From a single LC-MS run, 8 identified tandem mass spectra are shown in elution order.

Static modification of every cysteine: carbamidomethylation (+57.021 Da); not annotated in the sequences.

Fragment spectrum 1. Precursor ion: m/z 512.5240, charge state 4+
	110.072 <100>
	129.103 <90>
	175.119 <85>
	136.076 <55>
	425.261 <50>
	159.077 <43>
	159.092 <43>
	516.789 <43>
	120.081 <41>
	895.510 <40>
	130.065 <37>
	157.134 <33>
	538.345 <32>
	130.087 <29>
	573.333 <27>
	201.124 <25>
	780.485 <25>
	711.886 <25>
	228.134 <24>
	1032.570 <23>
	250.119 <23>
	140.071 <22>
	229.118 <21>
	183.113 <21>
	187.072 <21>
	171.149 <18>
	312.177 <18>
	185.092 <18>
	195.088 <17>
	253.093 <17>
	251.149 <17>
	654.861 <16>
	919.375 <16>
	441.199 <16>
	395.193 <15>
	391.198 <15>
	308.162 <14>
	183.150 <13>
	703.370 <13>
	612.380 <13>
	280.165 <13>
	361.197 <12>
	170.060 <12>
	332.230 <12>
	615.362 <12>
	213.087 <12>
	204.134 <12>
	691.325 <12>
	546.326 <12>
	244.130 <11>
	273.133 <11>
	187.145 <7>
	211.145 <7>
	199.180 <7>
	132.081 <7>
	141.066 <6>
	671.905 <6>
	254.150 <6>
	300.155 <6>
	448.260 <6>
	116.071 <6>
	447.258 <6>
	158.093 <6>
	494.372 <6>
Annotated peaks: {"175.119": "y1 +R", "312.177": "y2 +H", "425.261": "y3 +I", "538.345": "y4 +I", "780.485": "y6 +NK", "895.510": "y7 +D", "448.260": "y7++", "1032.570": "y8 +H", "516.789": "y8++", "573.333": "y9++ +L", "654.861": "y10++ +Y", "711.886": "y11++ +N", "213.087": "b2 +[Gln->pyro-Glu]-QT", "441.199": "b4 +LD", "691.325": "b12++", "158.093": "y1-NH3", "703.370": "y11-NH3++", "308.162": "b3-H2O", "185.092": "a2", "159.077": "int. DA-CO", "187.072": "int. DA", "201.124": "int. LD-CO", "228.134": "int. LN", "229.118": "int. LD", "251.149": "int. LH", "253.093": "int. HD", "300.155": "int. LDA", "391.198": "int. LNY", "110.072": "H immonium", "136.076": "Y immonium"}
Ranking:
  [Gln->pyro-Glu]-QTLDALNYLHDNKIIHR: 99%
Molecular formula: C91H143N27O27
Error: +1.1 ppm

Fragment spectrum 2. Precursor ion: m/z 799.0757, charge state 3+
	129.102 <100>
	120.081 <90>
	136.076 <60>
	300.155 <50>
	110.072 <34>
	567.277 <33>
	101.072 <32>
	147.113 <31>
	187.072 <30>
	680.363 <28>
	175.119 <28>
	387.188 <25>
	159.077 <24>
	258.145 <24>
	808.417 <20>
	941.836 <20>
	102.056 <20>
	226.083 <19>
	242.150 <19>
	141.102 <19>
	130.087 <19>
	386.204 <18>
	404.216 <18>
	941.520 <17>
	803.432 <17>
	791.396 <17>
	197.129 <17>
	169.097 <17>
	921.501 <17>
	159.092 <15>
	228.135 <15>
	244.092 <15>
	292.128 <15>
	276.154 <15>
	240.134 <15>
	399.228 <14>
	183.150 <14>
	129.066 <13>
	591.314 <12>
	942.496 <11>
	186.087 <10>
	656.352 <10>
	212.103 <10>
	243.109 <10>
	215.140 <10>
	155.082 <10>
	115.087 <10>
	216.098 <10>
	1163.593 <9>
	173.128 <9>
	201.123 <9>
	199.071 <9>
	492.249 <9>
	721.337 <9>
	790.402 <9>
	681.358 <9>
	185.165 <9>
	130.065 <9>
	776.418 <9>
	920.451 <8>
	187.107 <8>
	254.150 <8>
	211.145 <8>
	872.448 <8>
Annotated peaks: {"147.113": "y1 +K", "276.154": "y2 +E", "404.216": "y3 +Q", "567.277": "y4 +Y", "680.363": "y5 +L", "808.417": "y6 +Q", "921.501": "y7 +L", "1163.593": "y9 +NQ", "187.072": "b2 +DA", "300.155": "b3 +L", "399.228": "b4 +V", "656.352": "b6 +KE", "803.432": "b7 +F", "129.102": "y1-H2O", "130.087": "y1-NH3", "258.145": "y2-H2O", "386.204": "y3-H2O", "387.188": "y3-NH3", "790.402": "y6-H2O", "791.396": "y6-NH3", "872.448": "b8-H2O", "159.077": "a2", "169.097": "int. SV-H2O", "187.107": "int. SV", "216.098": "int. NE-CO", "226.083": "int. NE-H2O", "242.150": "int. QL", "243.109": "int. NQ", "244.092": "int. NE", "292.128": "int. YQ", "492.249": "int. KEFS", "101.072": "Q immonium", "102.056": "E immonium", "120.081": "F immonium", "136.076": "Y immonium"}
Ranking:
  DALVKEFSVNENQLQLYQEK: 99%
Molecular formula: C106H167N27O36
Error: -0.6 ppm

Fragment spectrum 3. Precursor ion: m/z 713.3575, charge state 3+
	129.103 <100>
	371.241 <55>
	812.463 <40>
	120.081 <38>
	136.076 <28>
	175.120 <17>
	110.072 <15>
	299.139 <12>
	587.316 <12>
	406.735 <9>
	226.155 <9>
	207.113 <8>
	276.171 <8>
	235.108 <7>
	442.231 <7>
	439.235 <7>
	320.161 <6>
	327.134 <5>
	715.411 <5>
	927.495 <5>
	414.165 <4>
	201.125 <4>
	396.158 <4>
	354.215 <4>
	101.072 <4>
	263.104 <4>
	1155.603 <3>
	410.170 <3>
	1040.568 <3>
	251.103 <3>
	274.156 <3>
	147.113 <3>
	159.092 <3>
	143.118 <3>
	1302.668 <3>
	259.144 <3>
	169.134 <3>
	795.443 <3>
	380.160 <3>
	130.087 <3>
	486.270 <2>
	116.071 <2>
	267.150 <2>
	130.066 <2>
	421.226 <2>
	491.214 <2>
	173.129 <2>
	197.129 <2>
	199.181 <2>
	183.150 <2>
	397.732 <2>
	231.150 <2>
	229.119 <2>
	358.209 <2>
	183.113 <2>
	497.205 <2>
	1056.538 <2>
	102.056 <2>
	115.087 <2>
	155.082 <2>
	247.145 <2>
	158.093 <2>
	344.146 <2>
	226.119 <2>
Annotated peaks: {"175.120": "y1 +R", "371.241": "y3 +PV", "486.270": "y4 +D", "587.316": "y5 +T", "715.411": "y6 +K", "358.209": "y6++", "812.463": "y7 +P", "406.735": "y7++", "927.495": "y8 +D", "1040.568": "y9 +L", "1155.603": "y10 +D", "1302.668": "y11 +F", "276.171": "b2 +FK", "439.235": "b3 +Y", "158.093": "y1-NH3", "354.215": "y3-NH3", "795.443": "y7-NH3", "397.732": "y7-H2O++", "259.144": "b2-NH3", "421.226": "b3-H2O", "169.134": "int. PV-CO", "197.129": "int. PV", "201.125": "int. DL-CO", "207.113": "int. SF-CO", "226.155": "int. PK", "229.119": "int. DL", "235.108": "int. SF", "251.103": "int. YS", "263.104": "int. FD", "299.139": "int. YY-CO", "327.134": "int. YY", "344.146": "int. DLD", "396.158": "int. YYS-H2O", "410.170": "int. FFD", "414.165": "int. YYS", "442.231": "int. DPKT", "491.214": "int. FDLD", "497.205": "int. SFFD", "120.081": "F immonium", "136.076": "Y immonium"}
Ranking:
  FKYYSFFDLDPKTDPVR: 99%
Molecular formula: C103H144N22O28
Error: -0.6 ppm

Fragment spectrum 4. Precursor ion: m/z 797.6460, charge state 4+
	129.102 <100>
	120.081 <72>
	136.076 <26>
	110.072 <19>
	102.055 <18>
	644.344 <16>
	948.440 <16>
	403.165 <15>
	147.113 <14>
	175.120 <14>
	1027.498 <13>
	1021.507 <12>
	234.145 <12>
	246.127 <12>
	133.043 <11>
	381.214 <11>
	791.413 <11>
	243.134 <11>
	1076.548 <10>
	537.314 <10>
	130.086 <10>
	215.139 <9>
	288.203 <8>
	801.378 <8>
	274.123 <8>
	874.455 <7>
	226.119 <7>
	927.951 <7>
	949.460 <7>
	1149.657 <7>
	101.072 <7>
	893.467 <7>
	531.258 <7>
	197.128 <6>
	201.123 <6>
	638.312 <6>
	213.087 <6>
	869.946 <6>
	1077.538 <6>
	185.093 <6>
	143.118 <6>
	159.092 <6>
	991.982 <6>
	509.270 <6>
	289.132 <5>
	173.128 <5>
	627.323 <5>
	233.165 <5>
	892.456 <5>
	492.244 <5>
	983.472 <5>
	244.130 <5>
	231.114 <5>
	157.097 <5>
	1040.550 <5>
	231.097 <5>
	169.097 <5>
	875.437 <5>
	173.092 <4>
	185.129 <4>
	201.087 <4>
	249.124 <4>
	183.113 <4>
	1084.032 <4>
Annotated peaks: {"147.113": "y1 +K", "234.145": "y2 +S", "381.214": "y3 +F", "509.270": "y4 +Q", "638.312": "y5 +E", "801.378": "y6 +Y", "948.440": "y7 +F", "1076.548": "y8 +K", "869.946": "y13++", "991.982": "y15++ +ED", "1027.498": "y16++ +A", "1084.032": "y17++ +L", "289.132": "b2 +KC", "531.258": "b4 +LE", "644.344": "b5 +L", "791.413": "b6 +F", "892.456": "b7 +T", "1021.507": "b8 +E", "129.102": "y1-H2O", "130.086": "y1-NH3", "492.244": "y4-NH3", "627.323": "b5-NH3", "874.455": "b7-H2O", "875.437": "b7-NH3", "983.472": "b16-H2O++", "173.092": "int. AE-CO", "185.129": "int. LA", "201.087": "int. AE", "213.087": "int. TE-H2O", "215.139": "int. LE-CO", "231.097": "int. TE", "231.114": "int. FT-H2O", "243.134": "int. LE", "244.130": "int. DK", "246.127": "int. CL-CO", "249.124": "int. FT", "274.123": "int. CL", "403.165": "int. CLE", "101.072": "Q immonium", "102.055": "E immonium", "120.081": "F immonium", "133.043": "C(cam) immonium", "136.076": "Y immonium"}
Ranking:
  KCLELFTELAEDKENYKKFYEQFSK: 99%
Molecular formula: C146H219N33O45S
Error: -1.1 ppm

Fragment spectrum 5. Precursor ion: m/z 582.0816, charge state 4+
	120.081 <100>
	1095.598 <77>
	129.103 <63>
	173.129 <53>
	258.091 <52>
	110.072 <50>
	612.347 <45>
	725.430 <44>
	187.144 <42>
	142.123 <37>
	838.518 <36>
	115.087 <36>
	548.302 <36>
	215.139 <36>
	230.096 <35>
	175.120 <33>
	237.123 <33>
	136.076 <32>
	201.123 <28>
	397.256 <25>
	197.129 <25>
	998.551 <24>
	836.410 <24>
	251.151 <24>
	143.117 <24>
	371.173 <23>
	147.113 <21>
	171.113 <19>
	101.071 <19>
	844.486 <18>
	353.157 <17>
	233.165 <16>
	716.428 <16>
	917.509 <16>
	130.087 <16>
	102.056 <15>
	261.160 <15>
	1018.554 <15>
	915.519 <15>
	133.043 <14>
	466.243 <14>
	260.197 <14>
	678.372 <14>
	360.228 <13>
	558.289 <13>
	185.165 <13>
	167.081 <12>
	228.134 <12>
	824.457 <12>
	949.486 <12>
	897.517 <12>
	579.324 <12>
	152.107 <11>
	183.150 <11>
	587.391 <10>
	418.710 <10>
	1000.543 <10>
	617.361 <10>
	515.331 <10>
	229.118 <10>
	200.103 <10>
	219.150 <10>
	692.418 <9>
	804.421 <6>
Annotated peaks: {"147.113": "y1 +K", "260.197": "y2 +L", "397.256": "y3 +H", "612.347": "y5 +SQ", "725.430": "y6 +L", "838.518": "y7 +L", "998.551": "y8 +C", "1095.598": "y9 +P", "548.302": "y9++", "215.139": "b2 +IT", "1018.554": "b9", "129.103": "y1-H2O", "130.087": "y1-NH3", "197.129": "b2-H2O", "1000.543": "b9-H2O", "187.144": "a2", "353.157": "int. SQH", "360.228": "int. VFL", "371.173": "int. PCL", "466.243": "int. LSQH", "101.071": "Q immonium", "102.056": "E immonium", "110.072": "H immonium", "120.081": "F immonium", "133.043": "C(cam) immonium"}
Ranking:
  ITVENSKVFLVPCLLSQHLK: 99%
Molecular formula: C106H177N27O29S
Error: +2.0 ppm

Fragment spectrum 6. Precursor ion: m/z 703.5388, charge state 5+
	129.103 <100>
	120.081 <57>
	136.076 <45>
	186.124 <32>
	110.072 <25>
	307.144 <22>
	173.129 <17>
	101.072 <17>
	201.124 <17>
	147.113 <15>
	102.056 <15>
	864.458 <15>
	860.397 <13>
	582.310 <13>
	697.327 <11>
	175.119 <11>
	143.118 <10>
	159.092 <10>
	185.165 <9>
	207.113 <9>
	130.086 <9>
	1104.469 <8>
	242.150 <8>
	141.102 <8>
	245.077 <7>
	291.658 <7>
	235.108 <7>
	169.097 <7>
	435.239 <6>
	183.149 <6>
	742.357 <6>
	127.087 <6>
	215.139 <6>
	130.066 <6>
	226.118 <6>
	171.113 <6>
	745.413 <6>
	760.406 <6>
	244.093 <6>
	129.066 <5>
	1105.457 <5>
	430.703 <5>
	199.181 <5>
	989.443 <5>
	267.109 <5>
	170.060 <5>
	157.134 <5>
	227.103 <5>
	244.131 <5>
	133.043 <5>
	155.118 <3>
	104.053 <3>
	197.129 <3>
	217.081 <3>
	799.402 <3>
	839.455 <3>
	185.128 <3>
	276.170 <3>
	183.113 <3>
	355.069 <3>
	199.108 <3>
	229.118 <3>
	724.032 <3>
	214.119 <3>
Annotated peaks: {"147.113": "y1 +K", "307.144": "y2 +C", "435.239": "y3 +K", "582.310": "y4 +F", "291.658": "y4++", "860.397": "y6 +YD", "430.703": "y6++", "989.443": "y7 +E", "1104.469": "y8 +D", "214.119": "b2 +NV", "742.357": "b12++", "129.103": "y1-H2O", "130.086": "y1-NH3", "186.124": "a2", "173.129": "int. SL-CO", "183.113": "int. SL-H2O", "201.124": "int. SL", "217.081": "int. ED-CO", "229.118": "int. DL", "242.150": "int. LQ", "244.093": "int. QD", "244.131": "int. KD", "245.077": "int. ED", "267.109": "int. EH", "276.170": "int. FK", "101.072": "Q immonium", "102.056": "E immonium", "104.053": "M immonium", "110.072": "H immonium", "120.081": "F immonium", "133.043": "C(cam) immonium", "136.076": "Y immonium"}
Ranking:
  NVKDKVMCIEHEIKSLEDLQDEYDFKCK: 90%
Molecular formula: C151H241N39O51S3
Error: -1.4 ppm

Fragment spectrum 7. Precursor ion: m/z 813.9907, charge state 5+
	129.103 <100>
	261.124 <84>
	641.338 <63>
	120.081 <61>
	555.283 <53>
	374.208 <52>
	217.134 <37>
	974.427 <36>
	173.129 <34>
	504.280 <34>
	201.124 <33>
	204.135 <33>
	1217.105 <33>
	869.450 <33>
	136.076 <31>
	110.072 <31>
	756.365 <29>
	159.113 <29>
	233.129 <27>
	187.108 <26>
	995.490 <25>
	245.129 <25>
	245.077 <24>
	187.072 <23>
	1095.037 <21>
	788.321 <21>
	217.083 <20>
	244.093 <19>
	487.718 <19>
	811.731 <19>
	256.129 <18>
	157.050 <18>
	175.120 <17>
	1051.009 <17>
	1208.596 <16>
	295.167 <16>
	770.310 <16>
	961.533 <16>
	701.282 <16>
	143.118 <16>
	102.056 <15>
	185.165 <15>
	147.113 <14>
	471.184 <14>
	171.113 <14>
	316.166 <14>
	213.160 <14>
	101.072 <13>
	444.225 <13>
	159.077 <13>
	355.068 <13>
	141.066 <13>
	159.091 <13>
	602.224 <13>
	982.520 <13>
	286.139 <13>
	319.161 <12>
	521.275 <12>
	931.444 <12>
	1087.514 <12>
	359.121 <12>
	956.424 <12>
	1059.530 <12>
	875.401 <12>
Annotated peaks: {"147.113": "y1 +K", "204.135": "y2 +G", "319.161": "y3 +D", "504.280": "y5 +GK", "641.338": "y6 +H", "756.365": "y7 +D", "869.450": "y8 +L", "995.490": "y18++", "1059.530": "y19++ +Q", "1095.037": "y20++ +A", "1217.105": "y22++ +PF", "811.731": "y22+++", "187.108": "b2 +VS", "129.103": "y1-H2O", "1051.009": "y19-NH3++", "1208.596": "y22-NH3++", "788.321": "b9-H2O", "974.427": "b11-H2O", "159.113": "a2", "244.093": "int. N[Deamidated]GA", "286.139": "int. VAD", "316.166": "int. PFA", "359.121": "int. DEN", "444.225": "int. PFAQ", "101.072": "Q immonium", "102.056": "E immonium", "110.072": "H immonium", "120.081": "F immonium"}
Ranking:
  VSN[Deamidated]GAGTMSVSLVADENPFAQGALKSEDCFILDHGKDGK: 90%
Molecular formula: C173H273N47O62S2
Error: +1.9 ppm

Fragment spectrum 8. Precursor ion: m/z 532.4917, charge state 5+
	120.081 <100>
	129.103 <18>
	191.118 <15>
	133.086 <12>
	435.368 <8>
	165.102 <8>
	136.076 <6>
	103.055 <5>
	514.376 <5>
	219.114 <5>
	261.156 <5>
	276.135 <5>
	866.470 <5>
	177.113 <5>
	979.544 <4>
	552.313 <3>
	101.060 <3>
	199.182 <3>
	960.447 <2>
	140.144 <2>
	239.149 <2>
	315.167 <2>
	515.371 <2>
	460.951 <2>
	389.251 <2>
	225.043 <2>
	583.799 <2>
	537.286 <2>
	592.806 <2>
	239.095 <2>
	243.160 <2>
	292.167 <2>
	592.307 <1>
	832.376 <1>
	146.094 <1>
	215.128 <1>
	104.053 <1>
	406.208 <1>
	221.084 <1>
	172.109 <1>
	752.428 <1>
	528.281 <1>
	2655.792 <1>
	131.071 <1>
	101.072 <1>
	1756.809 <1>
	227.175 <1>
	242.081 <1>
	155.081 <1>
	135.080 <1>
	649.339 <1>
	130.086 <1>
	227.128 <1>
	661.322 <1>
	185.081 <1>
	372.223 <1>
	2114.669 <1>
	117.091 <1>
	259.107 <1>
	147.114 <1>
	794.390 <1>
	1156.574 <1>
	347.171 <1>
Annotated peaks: {"147.114": "y1 +K", "261.156": "y2 +N", "389.251": "y3 +K", "552.313": "y4 +Y", "752.428": "y6 +SL", "866.470": "y7 +N", "979.544": "y8 +I", "219.114": "b2 +FA", "129.103": "y1-H2O", "130.086": "y1-NH3", "372.223": "y3-NH3", "191.118": "a2", "199.182": "int. LI-CO", "227.175": "int. LI", "276.135": "int. FQ", "292.167": "int. YK", "315.167": "int. INS", "347.171": "int. AFQ", "406.208": "int. YKN", "101.072": "Q immonium", "104.053": "M immonium", "120.081": "F immonium", "136.076": "Y immonium"}
Ranking:
  FAFQAEVNRMMKLIINSLYKNK: 90%
Molecular formula: C121H196N32O31S2
Error: +1.3 ppm

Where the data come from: Sampled organism(s): Homo sapiens. Experimental condition: material: peripheral blood mononuclear cells; treatment: inflammatory stimulation; extract: cytoplasmic protein fraction; method: Q Exactive, shotgun LC-MS/MS. The protease used was trypsin. Which fragmentation method? HCD.